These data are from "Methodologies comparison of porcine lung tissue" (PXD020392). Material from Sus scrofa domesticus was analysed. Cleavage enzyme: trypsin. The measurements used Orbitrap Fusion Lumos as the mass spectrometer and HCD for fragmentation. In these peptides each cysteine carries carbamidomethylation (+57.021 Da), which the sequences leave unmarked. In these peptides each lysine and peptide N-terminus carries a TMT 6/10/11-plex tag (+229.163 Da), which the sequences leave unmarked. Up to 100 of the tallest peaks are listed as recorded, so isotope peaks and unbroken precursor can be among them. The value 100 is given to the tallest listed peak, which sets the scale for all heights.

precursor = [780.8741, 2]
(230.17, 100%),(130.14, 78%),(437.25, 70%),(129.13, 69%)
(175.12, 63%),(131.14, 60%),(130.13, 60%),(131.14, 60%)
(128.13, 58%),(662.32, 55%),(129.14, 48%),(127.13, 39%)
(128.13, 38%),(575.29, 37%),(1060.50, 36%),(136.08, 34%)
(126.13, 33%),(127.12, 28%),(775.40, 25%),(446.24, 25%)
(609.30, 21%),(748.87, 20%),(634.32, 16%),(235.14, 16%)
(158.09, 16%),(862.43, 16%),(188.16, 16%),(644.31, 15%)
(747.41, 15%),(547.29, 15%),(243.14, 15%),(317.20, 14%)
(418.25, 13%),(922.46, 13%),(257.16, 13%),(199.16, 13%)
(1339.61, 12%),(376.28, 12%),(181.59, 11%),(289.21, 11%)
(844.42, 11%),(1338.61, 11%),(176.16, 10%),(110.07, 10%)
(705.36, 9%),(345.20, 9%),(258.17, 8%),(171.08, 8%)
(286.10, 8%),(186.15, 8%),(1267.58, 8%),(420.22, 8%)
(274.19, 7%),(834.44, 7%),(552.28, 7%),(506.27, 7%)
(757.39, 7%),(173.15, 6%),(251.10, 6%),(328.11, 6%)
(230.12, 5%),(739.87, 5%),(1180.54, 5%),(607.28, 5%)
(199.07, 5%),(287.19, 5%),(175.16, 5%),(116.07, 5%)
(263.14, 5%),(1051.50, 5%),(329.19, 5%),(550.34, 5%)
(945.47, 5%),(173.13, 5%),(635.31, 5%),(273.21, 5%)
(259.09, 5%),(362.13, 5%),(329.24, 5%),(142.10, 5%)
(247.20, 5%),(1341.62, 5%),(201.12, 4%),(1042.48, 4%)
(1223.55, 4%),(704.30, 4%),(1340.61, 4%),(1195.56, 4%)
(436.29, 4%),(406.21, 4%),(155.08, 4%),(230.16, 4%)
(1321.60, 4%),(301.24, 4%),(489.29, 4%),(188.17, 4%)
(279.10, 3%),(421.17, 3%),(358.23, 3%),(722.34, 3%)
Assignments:
230.17: intact tag
130.14: tag reporter
437.25: y3
129.13: tag reporter
175.12: y1
131.14: tag reporter
130.13: tag reporter
131.14: tag reporter
128.13: tag reporter
662.32: b4
129.14: tag reporter
127.13: tag reporter
128.13: tag reporter
575.29: b3
1060.50: b8-CH4SO
136.08: immonium Y
126.13: tag reporter
127.12: tag reporter
775.40: b5
446.24: b2
748.87: precursor-CH4SO^2
634.32: a4
235.14: int(YV-CO)
158.09: y1-NH3
862.43: b6
644.31: b4-H2O
747.41: a5
547.29: a3
317.20: b1
418.25: a2
922.46: y8-CH4SO
257.16: y2-NH3
289.21: a1
844.42: b6-H2O
420.22: y3-NH3
274.19: y2
834.44: a6
552.28: y4
757.39: b5-H2O
251.10: int(DY-CO)
1180.54: y10-CH4SO
263.14: int(YV)
1051.50: y9-CH4SO
945.47: b7-CH4SO
173.13: int(SL-CO)
635.31: y5-CH4SO
259.09: int(EE)
201.12: int(SL)
1223.55: b9-CH4SO
279.10: int(DY)
722.34: y6-CH4SO
Candidates, best first:
  SEESLSM[+15.9949]DYVR, confident
Modified residues: oxidation on M7 | Molecular formula: C62[13C]4H106N15[15N]O25S | Calculated mass: 1559.7340 Da | Intensity explained: 80% | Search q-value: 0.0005 | Neutral mass: 1559.734 Da